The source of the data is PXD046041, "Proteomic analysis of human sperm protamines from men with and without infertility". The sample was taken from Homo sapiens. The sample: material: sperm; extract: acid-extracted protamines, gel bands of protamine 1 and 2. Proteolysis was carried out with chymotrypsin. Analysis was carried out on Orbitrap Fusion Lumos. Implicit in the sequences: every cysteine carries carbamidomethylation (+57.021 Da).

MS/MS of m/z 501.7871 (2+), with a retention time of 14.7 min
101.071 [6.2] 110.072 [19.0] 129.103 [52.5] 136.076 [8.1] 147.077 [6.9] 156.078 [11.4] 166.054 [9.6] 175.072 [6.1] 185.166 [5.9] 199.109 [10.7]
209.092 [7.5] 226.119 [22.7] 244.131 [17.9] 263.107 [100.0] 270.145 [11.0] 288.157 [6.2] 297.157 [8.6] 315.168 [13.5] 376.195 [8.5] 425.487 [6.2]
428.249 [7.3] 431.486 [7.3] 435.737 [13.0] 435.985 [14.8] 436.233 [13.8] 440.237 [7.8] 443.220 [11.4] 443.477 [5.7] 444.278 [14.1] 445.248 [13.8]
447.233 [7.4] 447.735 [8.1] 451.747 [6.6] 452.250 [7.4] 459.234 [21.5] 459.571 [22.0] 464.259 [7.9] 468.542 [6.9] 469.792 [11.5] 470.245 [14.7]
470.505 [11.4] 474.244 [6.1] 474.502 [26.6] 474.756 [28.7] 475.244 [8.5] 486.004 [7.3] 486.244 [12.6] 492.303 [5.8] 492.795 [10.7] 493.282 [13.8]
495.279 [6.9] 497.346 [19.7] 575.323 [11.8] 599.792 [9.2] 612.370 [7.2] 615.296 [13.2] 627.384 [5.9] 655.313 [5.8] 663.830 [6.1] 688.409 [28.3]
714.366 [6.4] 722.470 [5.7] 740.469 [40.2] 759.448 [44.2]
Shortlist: {"DKALKALPM[Oxidation]": "high, 99%"}
PTMs: oxidation on M9
Precursor error: +1.7 ppm
Intensity explained: 40%
Bond coverage: 8 of 8
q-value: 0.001
Protein's organism: Bos taurus
Precursor neutral mass: 1001.560 Da
Order not shown by the fragments: none
Peak identities:
166.054: y1
199.109: y2-CH4SO
226.119: b2-H2O
244.131: b2
263.107: y2
297.157: b3-H2O
315.168: b3
376.195: y3
428.249: b4
444.278: y8(2+)
447.233: y4
469.792: precursor-CH4SO(2+)
575.323: y5
627.384: b6
688.409: y6
740.469: b7
759.448: y7